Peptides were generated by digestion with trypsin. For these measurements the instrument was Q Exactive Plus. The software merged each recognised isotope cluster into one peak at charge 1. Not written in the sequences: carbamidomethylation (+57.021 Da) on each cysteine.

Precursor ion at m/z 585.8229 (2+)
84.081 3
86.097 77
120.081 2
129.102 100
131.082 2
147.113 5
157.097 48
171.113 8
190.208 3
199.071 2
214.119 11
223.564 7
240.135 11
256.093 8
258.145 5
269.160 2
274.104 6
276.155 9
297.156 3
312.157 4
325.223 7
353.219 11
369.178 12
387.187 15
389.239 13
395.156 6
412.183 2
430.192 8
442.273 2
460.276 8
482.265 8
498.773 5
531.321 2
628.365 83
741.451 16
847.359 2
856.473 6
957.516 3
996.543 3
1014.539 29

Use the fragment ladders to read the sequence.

The neutral mass is 1169.631 Da for the 2+ precursor at m/z 585.8229.

The y ions, taken from the C-terminus, build up from water plus a proton (19.018):
y1 147.113: +128.095 = K
y2 276.155: +129.042 = E
y3 389.239: +113.084 = L/I
y4 460.276: +71.037 = A
y6 628.365: +168.089 = tentatively A + P, order unknown
y7 741.451: +113.086 = L/I
y8 856.473: +115.022 = D
y9 957.516: +101.043 = T
y10 1014.539: +57.023 = G
Subtract the last y ion from the whole peptide (MH+): 156.10 = tentatively R, or G + V, order unknown

b ladder as read from the N-terminus, with a proton (1.007) as the base:
b(n) 157.097: +156.090 = tentatively R, or G + V, order unknown
b(n) 214.119: +57.022 = G
b(n) 430.192: +216.073 = tentatively D + T, or E + S, order unknown

That gives [gap 156.090]GTDL[gap 168.089]ALEK; these steps do not settle the rest. L stands for leucine or isoleucine, which have the same mass.

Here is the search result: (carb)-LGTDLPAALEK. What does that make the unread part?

- (carb)-L: calculated 156.090, observed 156.090
- PA: calculated 168.090, observed 168.089
Whole peptide: calculated 1169.629 Da, measured 1169.631.

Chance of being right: 85%
Annotated peaks:
- Imm-K-NH3, 84.081
- Imm-L/I, 86.097
- a1, 129.102
- y1, 147.113
- b1, 157.097
- b2, 214.119
- PAA internal, 240.135
- GTD-H2O internal, 256.093
- y2-H2O, 258.145
- GTD internal, 274.104
- y2, 276.155
- b3-H2O, 297.156
- LPAA internal, 353.219
- GTDL internal, 387.187
- y3, 389.239
- b4-H2O, 412.183
- b4, 430.192
- y4, 460.276
- y10-H2O²⁺, 498.773
- y6, 628.365
- y7, 741.451
- y8, 856.473
- y9, 957.516
- y10-H2O, 996.543
- y10, 1014.539